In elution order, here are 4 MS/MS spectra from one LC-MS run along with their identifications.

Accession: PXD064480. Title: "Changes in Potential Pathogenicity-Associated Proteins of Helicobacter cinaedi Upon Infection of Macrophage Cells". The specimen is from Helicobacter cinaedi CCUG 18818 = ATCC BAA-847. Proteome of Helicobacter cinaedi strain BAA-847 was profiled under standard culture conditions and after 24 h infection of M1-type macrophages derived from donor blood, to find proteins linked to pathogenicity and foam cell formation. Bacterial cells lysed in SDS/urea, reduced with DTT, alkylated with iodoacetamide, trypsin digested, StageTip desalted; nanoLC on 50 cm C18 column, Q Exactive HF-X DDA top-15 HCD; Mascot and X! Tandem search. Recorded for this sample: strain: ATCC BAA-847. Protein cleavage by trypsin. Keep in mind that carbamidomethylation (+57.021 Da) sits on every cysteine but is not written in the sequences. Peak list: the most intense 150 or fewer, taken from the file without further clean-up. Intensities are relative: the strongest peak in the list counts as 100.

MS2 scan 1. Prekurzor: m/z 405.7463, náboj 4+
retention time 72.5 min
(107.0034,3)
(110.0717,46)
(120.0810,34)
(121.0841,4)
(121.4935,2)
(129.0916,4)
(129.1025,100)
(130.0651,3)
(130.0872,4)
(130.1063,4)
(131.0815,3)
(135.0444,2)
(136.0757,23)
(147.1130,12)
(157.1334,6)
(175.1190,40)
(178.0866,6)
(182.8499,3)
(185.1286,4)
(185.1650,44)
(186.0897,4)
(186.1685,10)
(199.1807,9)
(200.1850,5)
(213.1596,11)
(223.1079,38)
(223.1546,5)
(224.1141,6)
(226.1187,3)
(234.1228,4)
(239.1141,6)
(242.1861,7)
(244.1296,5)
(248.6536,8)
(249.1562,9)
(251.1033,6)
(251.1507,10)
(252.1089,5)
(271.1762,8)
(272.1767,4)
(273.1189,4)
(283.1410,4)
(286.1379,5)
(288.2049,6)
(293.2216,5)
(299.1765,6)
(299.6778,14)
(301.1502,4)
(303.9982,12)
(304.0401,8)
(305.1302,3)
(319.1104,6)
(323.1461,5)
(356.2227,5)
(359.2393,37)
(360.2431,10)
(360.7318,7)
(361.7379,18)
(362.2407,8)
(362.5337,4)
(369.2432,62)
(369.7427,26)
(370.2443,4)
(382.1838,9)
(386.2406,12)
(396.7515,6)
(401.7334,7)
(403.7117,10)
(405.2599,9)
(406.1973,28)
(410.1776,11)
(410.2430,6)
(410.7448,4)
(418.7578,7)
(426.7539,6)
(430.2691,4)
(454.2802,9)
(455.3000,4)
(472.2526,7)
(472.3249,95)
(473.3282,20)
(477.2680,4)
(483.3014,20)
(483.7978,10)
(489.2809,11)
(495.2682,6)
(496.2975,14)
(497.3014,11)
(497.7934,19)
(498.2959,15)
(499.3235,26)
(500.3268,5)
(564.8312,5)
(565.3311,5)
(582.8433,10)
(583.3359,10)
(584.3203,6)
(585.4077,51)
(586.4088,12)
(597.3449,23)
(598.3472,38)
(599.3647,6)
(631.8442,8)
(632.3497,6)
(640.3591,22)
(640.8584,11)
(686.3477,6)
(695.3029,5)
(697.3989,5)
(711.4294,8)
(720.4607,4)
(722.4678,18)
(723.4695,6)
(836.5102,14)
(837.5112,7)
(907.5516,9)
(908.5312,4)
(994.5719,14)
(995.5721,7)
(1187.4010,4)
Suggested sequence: VLKDGLSANHILAIR
ID confidence: firm
Other contenders: none in contention
Molecular formula: C72H126N22O20; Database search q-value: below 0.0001; Precursor neutral mass: 1618.956 Da
Ion assignments: 472.3249 (y4) | 585.4077 (y5) | 110.0717 (imm. H) | 185.1650 (a2) | 175.1190 (y1) | 359.2393 (y3) | 640.3591 (y12^2) | 473.3282 (y4 13C) | 497.7934 (y9^2) | 722.4678 (y6) | 361.7379 (y6^2) | 498.2959 (y9^2 13C) | 836.5102 (y7) | 994.5719 (y9) | 586.4088 (y5 13C) | 489.2809 (y9-NH3^2) | 213.1596 (b2) | 640.8584 (y12^2 13C) | 410.1776 (int. SANH) | 186.1685 (a2 13C) | 360.2431 (y3 13C) | 582.8433 (y11^2) | 251.1507 (int. HI) | 907.5516 (y8) | 454.2802 (y8^2) | 631.8442 (y12-NH3^2) | 362.2407 (y6^2 13C) | 271.1762 (y2-NH3) | 418.7578 (y7^2) | 837.5112 (y7 13C) | 242.1861 (int. LK) | 995.5721 (y9 13C) | 723.4695 (y6 13C) | 410.2430 (y7-NH3^2) | 157.1334 (int. LA-CO) | 288.2049 (y2) | 224.1141 (int. NH-CO) | 632.3497 (y12-NH3^2 13C) | 244.1296 (int. KD) | 323.1461 (int. ANH) | 223.1546 (int. HI-CO) | 286.1379 (int. DGL) | 252.1089 (int. NH) | 455.3000 (y4-NH3) | 301.1502 (int. KDG) | 185.1286 (int. LA) | 273.1189 (int. SAN) | 410.7448 (y7-NH3^2 13C)

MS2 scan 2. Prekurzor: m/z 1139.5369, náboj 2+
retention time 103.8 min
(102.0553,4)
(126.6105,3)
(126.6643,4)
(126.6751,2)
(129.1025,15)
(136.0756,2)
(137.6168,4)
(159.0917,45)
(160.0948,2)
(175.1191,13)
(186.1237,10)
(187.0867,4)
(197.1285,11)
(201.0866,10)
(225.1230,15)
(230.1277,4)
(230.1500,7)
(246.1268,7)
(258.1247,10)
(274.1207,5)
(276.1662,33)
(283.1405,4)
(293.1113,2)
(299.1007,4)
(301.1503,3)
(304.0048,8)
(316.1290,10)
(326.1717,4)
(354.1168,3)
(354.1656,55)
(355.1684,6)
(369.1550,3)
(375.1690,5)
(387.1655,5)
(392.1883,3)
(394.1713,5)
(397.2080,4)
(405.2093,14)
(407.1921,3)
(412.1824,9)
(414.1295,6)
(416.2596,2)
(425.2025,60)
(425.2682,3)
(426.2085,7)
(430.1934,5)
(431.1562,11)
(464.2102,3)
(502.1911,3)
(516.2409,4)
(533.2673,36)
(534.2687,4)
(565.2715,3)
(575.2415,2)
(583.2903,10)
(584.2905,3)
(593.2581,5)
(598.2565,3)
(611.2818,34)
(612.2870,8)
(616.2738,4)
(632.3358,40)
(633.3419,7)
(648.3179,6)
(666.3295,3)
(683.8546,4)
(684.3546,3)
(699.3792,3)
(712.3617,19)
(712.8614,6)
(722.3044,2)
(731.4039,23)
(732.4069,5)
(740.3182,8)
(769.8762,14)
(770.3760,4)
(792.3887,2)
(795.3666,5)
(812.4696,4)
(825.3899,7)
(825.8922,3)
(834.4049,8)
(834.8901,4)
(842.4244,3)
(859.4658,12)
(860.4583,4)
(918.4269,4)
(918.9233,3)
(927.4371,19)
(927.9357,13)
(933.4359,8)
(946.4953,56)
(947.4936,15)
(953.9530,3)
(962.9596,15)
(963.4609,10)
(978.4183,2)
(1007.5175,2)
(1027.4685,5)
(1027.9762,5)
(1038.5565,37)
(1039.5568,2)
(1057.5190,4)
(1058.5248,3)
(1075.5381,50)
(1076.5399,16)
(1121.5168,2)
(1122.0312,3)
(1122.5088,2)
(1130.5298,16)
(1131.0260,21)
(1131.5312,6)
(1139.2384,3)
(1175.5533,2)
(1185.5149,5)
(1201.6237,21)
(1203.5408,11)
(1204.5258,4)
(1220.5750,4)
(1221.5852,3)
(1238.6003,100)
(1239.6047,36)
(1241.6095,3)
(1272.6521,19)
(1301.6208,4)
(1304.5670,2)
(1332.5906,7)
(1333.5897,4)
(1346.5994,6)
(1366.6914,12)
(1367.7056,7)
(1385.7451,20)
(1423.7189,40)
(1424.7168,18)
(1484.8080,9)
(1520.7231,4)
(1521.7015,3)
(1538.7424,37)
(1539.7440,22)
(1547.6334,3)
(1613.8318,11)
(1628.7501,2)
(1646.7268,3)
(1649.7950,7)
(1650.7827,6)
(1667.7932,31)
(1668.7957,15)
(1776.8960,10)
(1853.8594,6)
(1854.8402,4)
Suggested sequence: (-17.03)-QIEAWEDGKYESQVVQETR
ID confidence: firm
Other contenders: none in contention
Molecular formula: C99H148N26O36; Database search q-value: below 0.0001; Protein's organism: Helicobacter cinaedi; Precursor neutral mass: 2277.059 Da
Ion assignments: 1238.6003 (y10) | 425.2025 (b4) | 946.4953 (y8) | 354.1656 (b3) | 1075.5381 (y9) | 159.0917 (imm. W) | 1423.7189 (y12) | 632.3358 (y5) | 1538.7424 (y13) | 533.2673 (y4) | 1239.6047 (y10 13C) | 611.2818 (b5) | 276.1662 (y2) | 1667.7932 (y14) | 731.4039 (y6) | 1539.7440 (y13 13C) | 1131.0260 (precursor-H2O^2 13C) | 927.4371 (y15^2) | 712.3617 (y12^2) | 1424.7168 (y12 13C) | 1076.5399 (y9 13C) | 1130.5298 (precursor-H2O^2) | 1668.7957 (y14 13C) | 225.1230 (b2) | 962.9596 (y16^2) | 947.4936 (y8 13C) | 769.8762 (y13^2) | 405.2093 (y3) | 175.1191 (y1) | 927.9357 (y15^2 13C) | 1366.6914 (y11) | 859.4658 (y7) | 431.1562 (int. WED) | 197.1285 (a2) | 1203.5408 (b10) | 201.0866 (int. EA) | 258.1247 (int. AW) | 316.1290 (int. WE) | 186.1237 (int. GK) | 963.4609 (y16^2 13C) | 583.2903 (a5) | 612.2870 (b5 13C) | 740.3182 (b6) | 825.3899 (y14-H2O^2) | 426.2085 (b4 13C) | 633.3419 (y5 13C) | 1367.7056 (y11 13C) | 1131.5312 (precursor-H2O^2 13C2) | 355.1684 (b3 13C) | 712.8614 (y12^2 13C) | 1853.8594 (y15) | 387.1655 (int. EAW) | 1027.4685 (y17^2) | 1027.9762 (y17^2 13C) | 430.1934 (int. EDGK) | 593.2581 (b10-H2O^2) | 1185.5149 (b10-H2O) | 732.4069 (y6 13C) | 534.2687 (y4 13C) | 397.2080 (a4) | 770.3760 (y13^2 13C) | 683.8546 (y11^2) | 1057.5190 (y9-H2O) | 326.1717 (a3) | 516.2409 (y4-NH3) | 1520.7231 (y13-H2O) | 230.1277 (int. AW-CO) | 918.4269 (y15-H2O^2) | 102.0553 (imm. E) | 301.1503 (int. DGK) | 369.1550 (int. EAW-H2O) | 953.9530 (y16-H2O^2) | 918.9233 (y15-H2O^2 13C) | 684.3546 (y11^2 13C) | 584.2905 (a5 13C) | 464.2102 (int. DGKY) | 502.1911 (int. AWED) | 407.1921 (b4-H2O) | 1058.5248 (y9-H2O 13C) | 1646.7268 (b14) | 825.8922 (y14-H2O^2 13C) | 136.0756 (imm. Y) | 160.0948 (imm. W 13C) | 293.1113 (int. YE)
Apparently also in the isolation window: CITKYEVLAYPELGPEAVAR/2 at m/z 1140.09, with 274.1207 (b2) | 375.1690 (b3) | 416.2596 (y4) | 666.3295 (b5) | 699.3792 (y7) | 795.3666 (b6) | 1007.5175 (b8) | 1038.5565 (y10) | 1201.6237 (y11) | 1272.6521 (y12) | 1385.7451 (y13) | 1484.8080 (y14)

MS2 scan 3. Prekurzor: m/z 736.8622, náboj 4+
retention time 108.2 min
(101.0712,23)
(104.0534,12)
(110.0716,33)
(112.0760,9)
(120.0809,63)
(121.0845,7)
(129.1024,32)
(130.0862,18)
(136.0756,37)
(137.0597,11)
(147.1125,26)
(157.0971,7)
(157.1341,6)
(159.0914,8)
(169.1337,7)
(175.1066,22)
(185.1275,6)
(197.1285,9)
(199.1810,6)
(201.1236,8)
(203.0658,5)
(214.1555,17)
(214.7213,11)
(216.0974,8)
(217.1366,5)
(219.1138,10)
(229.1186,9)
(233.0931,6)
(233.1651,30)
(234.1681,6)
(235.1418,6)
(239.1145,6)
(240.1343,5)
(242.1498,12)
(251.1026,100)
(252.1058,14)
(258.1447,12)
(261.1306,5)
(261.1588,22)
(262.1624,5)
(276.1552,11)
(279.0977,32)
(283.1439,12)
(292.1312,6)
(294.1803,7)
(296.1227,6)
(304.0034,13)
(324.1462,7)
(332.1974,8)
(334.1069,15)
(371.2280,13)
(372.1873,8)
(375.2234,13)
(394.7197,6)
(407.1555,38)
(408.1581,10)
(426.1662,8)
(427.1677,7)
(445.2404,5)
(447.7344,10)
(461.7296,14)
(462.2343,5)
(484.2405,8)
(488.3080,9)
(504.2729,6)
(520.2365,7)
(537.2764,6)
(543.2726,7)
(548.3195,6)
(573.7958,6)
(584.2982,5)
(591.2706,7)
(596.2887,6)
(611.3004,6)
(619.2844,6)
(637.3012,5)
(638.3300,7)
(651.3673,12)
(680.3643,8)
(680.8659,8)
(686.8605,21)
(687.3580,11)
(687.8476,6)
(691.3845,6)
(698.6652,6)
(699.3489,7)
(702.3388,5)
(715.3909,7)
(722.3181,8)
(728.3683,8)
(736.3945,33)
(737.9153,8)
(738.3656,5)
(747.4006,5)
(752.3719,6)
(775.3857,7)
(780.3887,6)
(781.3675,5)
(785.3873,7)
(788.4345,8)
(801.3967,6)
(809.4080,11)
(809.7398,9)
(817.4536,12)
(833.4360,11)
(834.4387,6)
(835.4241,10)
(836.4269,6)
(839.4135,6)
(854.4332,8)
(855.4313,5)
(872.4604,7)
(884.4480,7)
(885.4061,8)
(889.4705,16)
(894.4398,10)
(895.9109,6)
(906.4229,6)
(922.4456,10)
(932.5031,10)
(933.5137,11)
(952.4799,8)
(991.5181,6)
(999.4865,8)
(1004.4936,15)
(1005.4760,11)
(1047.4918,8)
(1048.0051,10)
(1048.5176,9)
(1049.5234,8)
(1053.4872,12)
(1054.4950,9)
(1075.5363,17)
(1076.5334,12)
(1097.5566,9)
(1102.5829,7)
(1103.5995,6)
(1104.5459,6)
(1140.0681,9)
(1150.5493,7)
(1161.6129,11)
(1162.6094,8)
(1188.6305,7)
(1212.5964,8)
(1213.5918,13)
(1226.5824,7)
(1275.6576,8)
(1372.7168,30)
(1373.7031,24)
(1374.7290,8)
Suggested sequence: DYQIFAISHQTHMPSLADTHYLVEK
ID confidence: firm
Other contenders: none in contention
Molecular formula: C133H198N34O40S; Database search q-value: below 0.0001; Precursor neutral mass: 2943.420 Da
Ion assignments: 251.1026 (a2) | 120.0809 (imm. F) | 407.1555 (b3) | 136.0756 (imm. Y) | 110.0716 (imm. H) | 129.1024 (y1-H2O) | 279.0977 (b2) | 1372.7168 (y12) | 233.1651 (int. IF-CO) | 147.1125 (y1) | 101.0712 (imm. Q) | 261.1588 (int. IF) | 686.8605 (y12^2) | 130.0862 (y1-NH3) | 1075.5363 (b9) | 214.1555 (int. QI-CO) | 889.4705 (y7) | 1004.4936 (y8) | 252.1058 (a2 13C) | 375.2234 (y3) | 1076.5334 (b9 13C) | 242.1498 (int. QI) | 651.3673 (y5) | 258.1447 (y2-H2O) | 104.0534 (imm. M) | 687.3580 (y12^2 13C) | 276.1552 (y2) | 408.1581 (b3 13C) | 219.1138 (int. FA) | 488.3080 (y4) | 229.1186 (int. VE) | 1047.4918 (y18^2) | 201.1236 (int. IS) | 788.4345 (y6) | 1275.6576 (y11) | 332.1974 (int. IFA) | 484.2405 (int. PSLAD) | 1188.6305 (y10) | 872.4604 (y7-NH3) | 638.3300 (y11^2) | 121.0845 (imm. F 13C) | 520.2365 (b4) | 394.7197 (y6^2) | 239.1145 (int. TH) | 234.1681 (int. IF-CO 13C) | 185.1275 (int. AI) | 157.1341 (int. AI-CO) | 752.3719 (y13^2) | 698.6652 (y18^3) | 292.1312 (int. YQ) | 445.2404 (y7^2) | 262.1624 (int. IF 13C)

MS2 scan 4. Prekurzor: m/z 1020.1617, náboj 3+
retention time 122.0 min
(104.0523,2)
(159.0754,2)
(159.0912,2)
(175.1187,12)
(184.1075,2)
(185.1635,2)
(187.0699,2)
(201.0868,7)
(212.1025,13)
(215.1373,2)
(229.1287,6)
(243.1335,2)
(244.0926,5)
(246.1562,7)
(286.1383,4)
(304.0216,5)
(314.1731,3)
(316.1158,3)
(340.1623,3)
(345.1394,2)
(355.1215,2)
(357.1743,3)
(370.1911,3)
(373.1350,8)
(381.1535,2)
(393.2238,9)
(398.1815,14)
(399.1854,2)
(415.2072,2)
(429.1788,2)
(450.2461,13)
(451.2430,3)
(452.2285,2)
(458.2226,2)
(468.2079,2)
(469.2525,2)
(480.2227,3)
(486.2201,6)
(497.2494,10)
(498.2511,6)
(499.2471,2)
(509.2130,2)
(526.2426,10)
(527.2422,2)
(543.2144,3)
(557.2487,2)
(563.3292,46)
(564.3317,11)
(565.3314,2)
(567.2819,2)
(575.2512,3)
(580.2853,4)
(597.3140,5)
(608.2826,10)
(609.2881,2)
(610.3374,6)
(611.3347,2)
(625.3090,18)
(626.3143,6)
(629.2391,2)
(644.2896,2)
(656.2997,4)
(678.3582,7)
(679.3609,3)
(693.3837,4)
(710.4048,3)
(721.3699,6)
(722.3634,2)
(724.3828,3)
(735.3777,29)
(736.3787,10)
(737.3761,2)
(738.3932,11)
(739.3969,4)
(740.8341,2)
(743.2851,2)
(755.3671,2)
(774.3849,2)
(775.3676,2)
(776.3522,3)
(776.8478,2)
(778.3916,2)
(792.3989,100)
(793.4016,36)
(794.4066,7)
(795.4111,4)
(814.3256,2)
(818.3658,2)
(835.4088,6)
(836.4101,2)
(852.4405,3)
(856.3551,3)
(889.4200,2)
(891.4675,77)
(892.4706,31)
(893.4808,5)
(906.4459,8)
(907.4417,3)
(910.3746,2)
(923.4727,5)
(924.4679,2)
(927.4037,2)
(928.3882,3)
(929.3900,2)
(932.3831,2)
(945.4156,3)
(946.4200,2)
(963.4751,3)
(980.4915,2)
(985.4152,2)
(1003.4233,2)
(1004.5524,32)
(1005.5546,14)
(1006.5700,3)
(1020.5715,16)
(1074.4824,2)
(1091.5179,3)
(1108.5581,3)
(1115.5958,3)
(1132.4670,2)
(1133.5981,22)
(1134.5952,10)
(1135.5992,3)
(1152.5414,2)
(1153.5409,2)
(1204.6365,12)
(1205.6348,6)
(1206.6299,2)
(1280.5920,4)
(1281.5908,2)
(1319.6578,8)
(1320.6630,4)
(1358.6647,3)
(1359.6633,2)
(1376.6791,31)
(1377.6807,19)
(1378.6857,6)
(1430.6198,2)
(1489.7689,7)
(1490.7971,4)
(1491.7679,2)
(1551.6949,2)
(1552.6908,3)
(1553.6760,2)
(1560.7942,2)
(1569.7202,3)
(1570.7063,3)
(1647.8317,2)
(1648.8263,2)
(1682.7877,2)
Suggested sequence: GAPNWVLNAGQGDMSAIGDAEIVGGDLGFAR
ID confidence: firm
Other contenders: none in contention
Molecular formula: C132H204N38O44S; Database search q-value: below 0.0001; Precursor neutral mass: 3057.463 Da
Ion assignments: 792.3989 (y8) | 891.4675 (y9) | 563.3292 (y5) | 793.4016 (y8 13C) | 1004.5524 (y10) | 892.4706 (y9 13C) | 1376.6791 (y14) | 735.3777 (y7) | 1133.5981 (y11) | 1377.6807 (y14 13C) | 625.3090 (b6) | 398.1815 (int. PNW) | 1005.5546 (y10 13C) | 450.2461 (y4) | 212.1025 (int. PN) | 1204.6365 (y12) | 175.1187 (y1) | 738.3932 (b7) | 564.3317 (y5 13C) | 497.2494 (int. PNWV) | 1134.5952 (y11 13C) | 736.3787 (y7 13C) | 608.2826 (b6-NH3) | 526.2426 (b5) | 393.2238 (y3) | 1319.6578 (y13) | 373.1350 (int. GDAE) | 906.4459 (b9-NH3) | 246.1562 (y2) | 1489.7689 (y15) | 201.0868 (int. AE) | 678.3582 (y6) | 794.4066 (y8 13C2) | 498.2511 (int. PNWV 13C) | 1378.6857 (y14 13C2) | 229.1287 (y2-NH3) | 1205.6348 (y12 13C) | 626.3143 (b6 13C) | 610.3374 (int. PNWVL) | 835.4088 (b8-NH3) | 721.3699 (b7-NH3) | 923.4727 (b9) | 893.4808 (y9 13C2) | 597.3140 (a6) | 244.0926 (int. GDA) | 739.3969 (b7 13C) | 286.1383 (int. IGD) | 1320.6630 (y13 13C) | 795.4111 (y8 13C3) | 1280.5920 (b13) | 907.4417 (b9-NH3 13C) | 1569.7202 (b16) | 852.4405 (b8) | 316.1158 (int. DAE) | 1108.5581 (b11) | 357.1743 (int. AIGD) | 679.3609 (y6 13C) | 1358.6647 (y14-H2O) | 1552.6908 (b16-NH3) | 963.4751 (b10-NH3) | 1091.5179 (b11-NH3) | 314.1731 (int. AEI) | 340.1623 (b4) | 1135.5992 (y11 13C2) | 509.2130 (b5-NH3) | 836.4101 (b8-NH3 13C) | 1281.5908 (b13 13C) | 980.4915 (b10) | 527.2422 (b5 13C) | 399.1854 (int. PNW 13C) | 159.0912 (imm. W) | 775.3676 (y8-NH3) | 215.1373 (int. EI-CO) | 1560.7942 (y16) | 609.2881 (b6-NH3 13C) | 924.4679 (b9 13C) | 104.0523 (imm. M) | 737.3761 (y7 13C2) | 565.3314 (y5 13C2) | 1152.5414 (y24-NH3^2) | 1647.8317 (y17) | 1206.6299 (y12 13C2) | 1359.6633 (y14-H2O 13C) | 774.3849 (y8-H2O) | 243.1335 (int. EI) | 1551.6949 (b16-H2O) | 1682.7877 (b17) | 187.0699 (int. DA) | 159.0754 (int. SA) | 184.1075 (int. PN-CO) | 1648.8263 (y17 13C)